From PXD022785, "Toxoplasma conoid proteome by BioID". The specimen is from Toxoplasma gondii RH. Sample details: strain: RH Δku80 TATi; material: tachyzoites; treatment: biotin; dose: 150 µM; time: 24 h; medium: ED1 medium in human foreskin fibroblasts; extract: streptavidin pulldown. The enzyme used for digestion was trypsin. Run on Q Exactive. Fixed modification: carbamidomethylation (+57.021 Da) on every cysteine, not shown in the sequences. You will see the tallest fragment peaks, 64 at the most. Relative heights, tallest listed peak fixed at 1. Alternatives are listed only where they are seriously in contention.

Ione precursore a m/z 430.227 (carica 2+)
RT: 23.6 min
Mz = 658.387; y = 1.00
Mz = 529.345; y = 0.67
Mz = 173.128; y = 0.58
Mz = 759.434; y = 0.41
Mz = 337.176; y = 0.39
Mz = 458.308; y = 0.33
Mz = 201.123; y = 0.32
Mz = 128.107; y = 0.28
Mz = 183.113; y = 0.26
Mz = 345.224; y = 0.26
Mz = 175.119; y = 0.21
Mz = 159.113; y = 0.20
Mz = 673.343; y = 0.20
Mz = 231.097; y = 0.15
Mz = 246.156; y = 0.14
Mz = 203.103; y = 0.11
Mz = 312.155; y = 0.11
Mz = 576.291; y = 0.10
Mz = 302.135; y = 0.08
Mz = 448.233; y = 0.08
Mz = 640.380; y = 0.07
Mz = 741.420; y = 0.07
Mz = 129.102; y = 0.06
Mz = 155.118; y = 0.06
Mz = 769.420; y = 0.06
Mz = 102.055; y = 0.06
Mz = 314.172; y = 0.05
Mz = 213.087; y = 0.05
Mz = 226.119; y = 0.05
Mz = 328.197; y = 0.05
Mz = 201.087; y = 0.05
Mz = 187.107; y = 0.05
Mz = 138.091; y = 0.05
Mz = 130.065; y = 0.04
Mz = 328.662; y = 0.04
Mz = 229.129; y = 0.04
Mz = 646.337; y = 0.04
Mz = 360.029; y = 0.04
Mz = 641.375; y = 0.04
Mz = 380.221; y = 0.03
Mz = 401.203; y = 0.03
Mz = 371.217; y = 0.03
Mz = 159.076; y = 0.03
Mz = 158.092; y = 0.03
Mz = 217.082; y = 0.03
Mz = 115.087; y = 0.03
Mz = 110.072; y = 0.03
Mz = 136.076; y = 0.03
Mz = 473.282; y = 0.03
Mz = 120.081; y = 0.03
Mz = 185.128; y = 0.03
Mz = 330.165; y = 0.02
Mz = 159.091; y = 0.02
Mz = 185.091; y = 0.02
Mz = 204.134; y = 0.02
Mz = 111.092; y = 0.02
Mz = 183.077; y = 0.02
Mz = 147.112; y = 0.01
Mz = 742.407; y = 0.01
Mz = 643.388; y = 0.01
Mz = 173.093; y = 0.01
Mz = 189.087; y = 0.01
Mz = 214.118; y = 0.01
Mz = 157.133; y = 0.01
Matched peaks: 175.119 y1 | 448.233 y3 | 576.291 y4 | 673.343 y5 | 337.176 y5++ | 187.107 b2 | 158.092 y1-NH3 | 328.662 y5-NH3++ | 159.113 a2
Top hit: SVPQCLR
Confidence: outside chance
Other candidates: SVPQICR, outside chance
Another sequence also explains some of the peaks.
Precursor neutral mass: 858.439 Da
Probably mixed in: VTEAIVAR, 2+, precursor 429.76. Ions: 201.123 b2 | 246.156 y2 | 330.165 b3 | 345.224 y3 | 401.203 b4 | 458.308 y4 | 529.345 y5 | 658.387 y6 | 759.434 y7